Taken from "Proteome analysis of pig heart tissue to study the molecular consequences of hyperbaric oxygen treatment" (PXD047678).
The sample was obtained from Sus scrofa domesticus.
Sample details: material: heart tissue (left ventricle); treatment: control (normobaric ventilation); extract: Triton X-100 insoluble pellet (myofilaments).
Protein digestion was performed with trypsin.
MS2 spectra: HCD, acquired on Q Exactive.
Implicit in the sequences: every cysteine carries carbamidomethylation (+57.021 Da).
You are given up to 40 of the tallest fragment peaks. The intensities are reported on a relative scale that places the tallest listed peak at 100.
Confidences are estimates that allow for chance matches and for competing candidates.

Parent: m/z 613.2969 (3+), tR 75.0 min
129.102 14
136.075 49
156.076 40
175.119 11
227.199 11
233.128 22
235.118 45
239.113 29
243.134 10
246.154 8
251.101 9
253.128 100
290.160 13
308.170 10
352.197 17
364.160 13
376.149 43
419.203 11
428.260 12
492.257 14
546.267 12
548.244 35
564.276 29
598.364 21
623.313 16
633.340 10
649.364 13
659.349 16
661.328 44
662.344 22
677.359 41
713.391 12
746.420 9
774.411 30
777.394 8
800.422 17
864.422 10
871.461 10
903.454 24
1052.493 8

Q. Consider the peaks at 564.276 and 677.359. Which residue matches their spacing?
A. Spacing 113.083 -> leucine or isoleucine (L/I), residue mass 113.084.

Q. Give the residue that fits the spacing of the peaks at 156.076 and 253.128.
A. Spacing 97.052 -> proline (P), residue mass 97.053.

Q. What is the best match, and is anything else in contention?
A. HTLPDLPYDYGALEPH
Confidence: near certain, 99%

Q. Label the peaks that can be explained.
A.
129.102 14 unassigned
136.075 49 imm Y
156.076 40 y1
175.119 11 unassigned
227.199 11 unassigned
233.128 22 unassigned
235.118 45 y2-18
239.113 29 b2
243.134 10 internal LE
246.154 8 unassigned
251.101 9 unassigned
253.128 100 y2
290.160 13 unassigned
308.170 10 unassigned
352.197 17 b3
364.160 13 y3-18
376.149 43 internal PYD
419.203 11 unassigned
428.260 12 unassigned
492.257 14 unassigned
546.267 12 b5-18
548.244 35 unassigned
564.276 29 b5
598.364 21 unassigned
623.313 16 y6
633.340 10 unassigned
649.364 13 a6
659.349 16 b6-18
661.328 44 unassigned
662.344 22 unassigned
677.359 41 b6
713.391 12 unassigned
746.420 9 a7
774.411 30 b7
777.394 8 unassigned
800.422 17 unassigned
864.422 10 unassigned
871.461 10 unassigned
903.454 24 unassigned
1052.493 8 b9

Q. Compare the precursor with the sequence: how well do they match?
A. The calculated m/z equals 613.2967; accordingly, the error equals +0.3 ppm.